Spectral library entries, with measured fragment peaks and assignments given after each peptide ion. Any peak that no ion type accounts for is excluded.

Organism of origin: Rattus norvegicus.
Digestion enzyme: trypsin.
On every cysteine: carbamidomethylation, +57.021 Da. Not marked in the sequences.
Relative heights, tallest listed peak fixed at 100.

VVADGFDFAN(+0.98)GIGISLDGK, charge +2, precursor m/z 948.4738
m_z = 120.0807, i = 76, assignment = F immonium
m_z = 129.1020, i = 22, assignment = y(1)-H2O
m_z = 130.0860, i = 7, assignment = y(1)-NH3
m_z = 143.1176, i = 9, assignment = int. VA-CO
m_z = 147.1124, i = 10, assignment = y(1)
m_z = 171.1124, i = 14, assignment = int. VA
m_z = 171.1487, i = 100, assignment = a(2)
m_z = 173.1279, i = 9, assignment = int. IS-CO
m_z = 177.1017, i = 11, assignment = int. GF-CO
m_z = 186.1233, i = 8, assignment = y(2)-H2O
m_z = 187.0708, i = 10, assignment = int. AD
m_z = 199.1436, i = 68, assignment = b(2)
m_z = 201.1228, i = 7, assignment = int. IS
m_z = 204.1338, i = 44, assignment = y(2)
m_z = 205.0967, i = 9, assignment = int. GF
m_z = 235.1070, i = 11, assignment = int. FD-CO
m_z = 244.0920, i = 19, assignment = int. ADG
m_z = 258.1440, i = 11, assignment = int. GIS
m_z = 263.1020, i = 14, assignment = int. FD
m_z = 270.1805, i = 8, assignment = b(3)
m_z = 286.1390, i = 12, assignment = int. VAD
m_z = 301.1501, i = 6, assignment = y(3)-H2O
m_z = 316.1492, i = 7, assignment = int. SLD
m_z = 319.1603, i = 40, assignment = y(3)
m_z = 320.1232, i = 24, assignment = int. DGF
m_z = 334.1390, i = 6, assignment = int. DFA
m_z = 343.1596, i = 15, assignment = int. VADG
m_z = 391.1597, i = 8, assignment = int. ADGF
m_z = 432.2442, i = 15, assignment = y(4)
m_z = 435.1499, i = 14, assignment = int. DGFD
m_z = 519.2760, i = 60, assignment = y(5)
m_z = 632.3597, i = 7, assignment = y(6)
m_z = 689.3808, i = 36, assignment = y(7)
m_z = 802.4649, i = 9, assignment = y(8)
m_z = 859.4855, i = 33, assignment = y(9)
m_z = 974.5120, i = 31, assignment = y(10)
m_z = 1045.5493, i = 16, assignment = y(11)
m_z = 1192.6189, i = 7, assignment = y(12)
m_z = 1307.6451, i = 6, assignment = y(13)
Confidence in the match: secure